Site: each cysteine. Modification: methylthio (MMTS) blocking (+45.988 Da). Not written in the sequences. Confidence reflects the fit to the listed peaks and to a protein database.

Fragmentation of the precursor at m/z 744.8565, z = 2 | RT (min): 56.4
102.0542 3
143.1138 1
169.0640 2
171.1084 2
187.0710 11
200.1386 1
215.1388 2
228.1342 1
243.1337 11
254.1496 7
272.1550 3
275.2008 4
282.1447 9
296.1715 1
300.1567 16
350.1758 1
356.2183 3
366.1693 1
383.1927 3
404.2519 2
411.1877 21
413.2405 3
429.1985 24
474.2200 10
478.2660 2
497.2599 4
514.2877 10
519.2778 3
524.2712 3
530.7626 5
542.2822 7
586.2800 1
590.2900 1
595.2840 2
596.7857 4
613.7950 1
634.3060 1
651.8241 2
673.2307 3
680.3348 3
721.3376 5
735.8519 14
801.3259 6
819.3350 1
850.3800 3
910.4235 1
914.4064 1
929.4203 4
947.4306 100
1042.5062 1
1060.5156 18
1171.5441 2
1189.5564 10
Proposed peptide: EGLELPESDDEKK [0.99]
Mods: none | Formula: C62H101N15O27 | Mass error: -0.5 ppm | Explained intensity: 86% | Organism: Heligmosomoides polygyrus | Precursor neutral mass: 1487.698 Da | Residues the ladder does not order: E11-K13
Assigned peaks: 404.2519: y3 | 519.2778: y4 | 634.3060: y5 | 721.3376: y6 | 850.3800: y7 | 947.4306: y8 | 474.2200: y8²⁺ | 1060.5156: y9 | 530.7626: y9²⁺ | 1189.5564: y10 | 595.2840: y10²⁺ | 651.8241: y11²⁺ | 680.3348: y12²⁺ | 187.0710: b2 | 300.1567: b3 | 429.1985: b4 | 542.2822: b5 | 929.4203: y8-H2O | 1042.5062: y9-H2O | 1171.5441: y10-H2O | 586.2800: y10-H2O²⁺ | 282.1447: b3-H2O | 411.1877: b4-H2O | 524.2712: b5-H2O | 102.0542: a1 | 514.2877: a5 | 735.8519: prec-H2O²⁺ | 215.1388: LE-CO internal | 243.1337: LE internal | 356.2183: LEL internal | 413.2405: GLEL internal | 673.2307: PESDDE internal

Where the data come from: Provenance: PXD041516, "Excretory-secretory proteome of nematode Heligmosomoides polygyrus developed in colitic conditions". Derived from Heligmosomoides polygyrus bakeri. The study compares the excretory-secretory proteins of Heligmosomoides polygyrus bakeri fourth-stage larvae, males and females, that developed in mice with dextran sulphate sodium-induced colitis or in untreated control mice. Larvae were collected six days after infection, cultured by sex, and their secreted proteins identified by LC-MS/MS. The sample: material: excretory-secretory products; time: L4 stage (6 days post infection). Cleaved with trypsin. The instrument used was LTQ Orbitrap Elite.